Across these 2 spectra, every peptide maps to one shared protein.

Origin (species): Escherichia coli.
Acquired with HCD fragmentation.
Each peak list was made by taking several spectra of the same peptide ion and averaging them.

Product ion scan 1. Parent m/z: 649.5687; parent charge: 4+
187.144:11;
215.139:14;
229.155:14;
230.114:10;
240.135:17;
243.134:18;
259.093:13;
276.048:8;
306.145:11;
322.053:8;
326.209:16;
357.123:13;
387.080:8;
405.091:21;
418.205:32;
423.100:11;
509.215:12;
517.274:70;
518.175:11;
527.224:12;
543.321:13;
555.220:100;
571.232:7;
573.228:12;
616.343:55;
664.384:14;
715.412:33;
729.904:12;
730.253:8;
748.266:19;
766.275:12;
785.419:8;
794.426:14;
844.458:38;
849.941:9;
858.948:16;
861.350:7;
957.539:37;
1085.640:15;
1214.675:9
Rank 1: E[Dioxidation]C[Carbamidomethyl]TLETLEEMLEKLEVVVNER, 0.99
Annotation: 187.144 internal-TL-CO, 215.139 internal-TL, 243.134 internal-LE, 259.093 internal-EE, 418.205 y3, 517.274 y4, 543.321 y9 2+, 616.343 y5, 664.384 y11 2+, 715.412 y6, 729.904 y12 2+, 785.419 y13-H2O 2+, 794.426 y13 2+, 844.458 y7, 849.941 y14-H2O 2+, 858.948 y14 2+, 957.539 y8, 1085.640 y9, 1214.675 y10

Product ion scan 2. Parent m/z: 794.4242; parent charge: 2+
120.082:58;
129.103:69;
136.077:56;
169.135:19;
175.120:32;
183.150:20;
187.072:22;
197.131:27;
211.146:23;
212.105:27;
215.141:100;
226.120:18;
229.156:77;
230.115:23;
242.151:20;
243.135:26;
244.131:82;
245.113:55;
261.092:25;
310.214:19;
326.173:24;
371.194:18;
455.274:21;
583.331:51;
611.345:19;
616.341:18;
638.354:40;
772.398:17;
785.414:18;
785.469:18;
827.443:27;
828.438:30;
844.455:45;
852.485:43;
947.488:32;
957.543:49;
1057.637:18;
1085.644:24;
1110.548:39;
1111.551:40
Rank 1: EMLEKLEVVVNER, 0.99
Annotation: 175.120 y1, 261.092 b2, 616.341 y5, 844.455 y7, 957.543 y8, 1085.644 y9

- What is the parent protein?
  DNA-binding protein H-NS (hns, P0ACF8).

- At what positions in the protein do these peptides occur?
  ECTLETLEEMLEKLEVVVNER (20-40), EMLEKLEVVVNER (28-40).

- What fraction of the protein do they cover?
  That is 21 of 137 residues, so 15%.